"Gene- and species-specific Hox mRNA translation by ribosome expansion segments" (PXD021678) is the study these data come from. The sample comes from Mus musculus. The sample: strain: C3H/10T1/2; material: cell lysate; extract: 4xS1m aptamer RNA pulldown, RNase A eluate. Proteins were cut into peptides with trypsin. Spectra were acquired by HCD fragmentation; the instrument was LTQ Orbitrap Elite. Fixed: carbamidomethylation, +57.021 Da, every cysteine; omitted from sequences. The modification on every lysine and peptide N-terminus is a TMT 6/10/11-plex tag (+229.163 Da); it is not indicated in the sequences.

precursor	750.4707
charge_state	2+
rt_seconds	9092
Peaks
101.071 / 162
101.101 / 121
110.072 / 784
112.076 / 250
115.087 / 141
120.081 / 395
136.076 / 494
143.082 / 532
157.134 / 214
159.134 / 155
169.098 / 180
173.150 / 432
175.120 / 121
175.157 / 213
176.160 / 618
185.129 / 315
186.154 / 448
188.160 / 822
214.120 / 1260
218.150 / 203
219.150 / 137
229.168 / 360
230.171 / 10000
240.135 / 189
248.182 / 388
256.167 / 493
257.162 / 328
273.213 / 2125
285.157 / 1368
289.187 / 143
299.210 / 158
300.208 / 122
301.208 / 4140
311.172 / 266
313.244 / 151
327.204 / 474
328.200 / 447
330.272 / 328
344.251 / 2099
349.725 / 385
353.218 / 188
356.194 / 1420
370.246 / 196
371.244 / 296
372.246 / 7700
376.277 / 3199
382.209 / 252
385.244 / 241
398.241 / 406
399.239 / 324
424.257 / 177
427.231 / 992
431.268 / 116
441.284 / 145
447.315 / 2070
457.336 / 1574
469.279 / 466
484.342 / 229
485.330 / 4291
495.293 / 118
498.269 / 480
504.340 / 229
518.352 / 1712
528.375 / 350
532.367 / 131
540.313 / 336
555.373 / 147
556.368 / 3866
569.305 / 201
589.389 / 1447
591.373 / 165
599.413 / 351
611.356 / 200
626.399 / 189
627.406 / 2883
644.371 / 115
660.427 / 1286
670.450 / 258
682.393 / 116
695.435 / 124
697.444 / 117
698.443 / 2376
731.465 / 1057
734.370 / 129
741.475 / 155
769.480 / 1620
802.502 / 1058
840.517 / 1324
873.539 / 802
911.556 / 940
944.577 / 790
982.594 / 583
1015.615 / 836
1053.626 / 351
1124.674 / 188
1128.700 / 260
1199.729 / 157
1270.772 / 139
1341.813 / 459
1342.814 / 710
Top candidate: AAIAAAAAAAAAK (99%)
Molecular formula: C61[13C]8H120N16[15N]2O18
Calculated monoisotopic mass: 1498.9237 Da
Precursor mass error: +2.1 ppm
Protein match: Large ribosomal subunit protein eL14 (Rpl14, Q9CR57)
Residues: 148-160
Residues the ladder does not order: none
Annotated peaks: 115.087: internal AA-CO | 143.082: internal AA | 157.134: internal AI-CO | 185.129: internal AI | 214.120: internal AAA | 230.171: tag ion | 256.167: internal AIA | 273.213: a1 | 285.157: internal AAAA | 301.208: b1 | 327.204: internal AIAA | 344.251: a2 | 372.246: b2 | 376.277: y1 | 447.315: y2 | 457.336: a3 | 485.330: b3 | 518.352: y3 | 528.375: a4 | 556.368: b4 | 589.389: y4 | 599.413: a5 | 627.406: b5 | 660.427: y5 | 670.450: a6 | 698.443: b6 | 731.465: y6 | 769.480: b7 | 802.502: y7 | 840.517: b8 | 873.539: y8 | 911.556: b9 | 944.577: y9 | 982.594: b10 | 1015.615: y10 | 1053.626: b11 | 1124.674: b12 | 1128.700: y11 | 1199.729: y12